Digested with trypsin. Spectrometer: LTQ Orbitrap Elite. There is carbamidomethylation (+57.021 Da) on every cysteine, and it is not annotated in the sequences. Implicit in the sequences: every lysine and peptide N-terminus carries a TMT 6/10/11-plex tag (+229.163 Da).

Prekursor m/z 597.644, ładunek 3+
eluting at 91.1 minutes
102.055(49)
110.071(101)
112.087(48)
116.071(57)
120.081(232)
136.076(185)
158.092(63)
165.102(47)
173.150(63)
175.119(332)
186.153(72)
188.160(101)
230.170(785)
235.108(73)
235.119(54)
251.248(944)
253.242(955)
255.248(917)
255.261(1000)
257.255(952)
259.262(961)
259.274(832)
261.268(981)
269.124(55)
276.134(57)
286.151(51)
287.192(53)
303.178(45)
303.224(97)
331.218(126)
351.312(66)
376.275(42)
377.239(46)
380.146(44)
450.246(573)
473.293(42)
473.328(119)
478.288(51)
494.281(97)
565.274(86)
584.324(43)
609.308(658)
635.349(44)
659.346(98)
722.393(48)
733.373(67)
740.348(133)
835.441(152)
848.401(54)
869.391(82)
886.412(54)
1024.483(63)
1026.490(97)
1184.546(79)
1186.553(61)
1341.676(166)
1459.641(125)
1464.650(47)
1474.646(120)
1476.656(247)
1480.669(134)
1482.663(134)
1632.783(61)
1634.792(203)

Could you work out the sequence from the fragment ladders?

At charge 3+, a precursor m/z of 597.644 gives a neutral mass of 1789.910 Da.

y series from the C-terminal end, starting value H2O + H+ (19.018):
y1 175.119: +156.101 = R
y2 303.178: +128.059 = Q
y3 450.246: +147.068 = F
y4 565.274: +115.028 = D
From the last y ion to the whole peptide (MH+): 1225.64 = an unassigned stretch

b series | from N-terminus | start H+ (1.007):
b1 331.218: +330.211 = T with the terminal +229.16
b2 494.281: +163.063 = Y
b3 609.308: +115.027 = D
b4 740.348: +131.040 = M
b5 869.391: +129.043 = E
b7 1341.676: +472.285 = a gap, perhaps D + K(+229.16)
What remains between the final b ion and the whole peptide (MH+, less water)? 431.23 = an unassigned stretch

Joining the ladders at b 869.391 and y 565.274: 357.26 = K(+229.16)

Answer: the peptide is TYDMEKDFQR, with calculated mass 1789.907 Da.

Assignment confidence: confident, 99%
Labelled peaks: {"imm E": 102.055, "imm R-NH3": 112.087, "imm F": 120.081, "imm Y": 136.076, "y1-NH3": 158.092, "y1": 175.119, "cleaved tag": 230.170, "y2-NH3": 286.151, "y2": 303.178, "a1": 303.224, "b1": 331.218, "y3": 450.246, "b2": 494.281, "y4": 565.274, "b3": 609.308, "int(DMEK)": 733.373, "b4": 740.348, "b5": 869.391, "b7": 1341.676}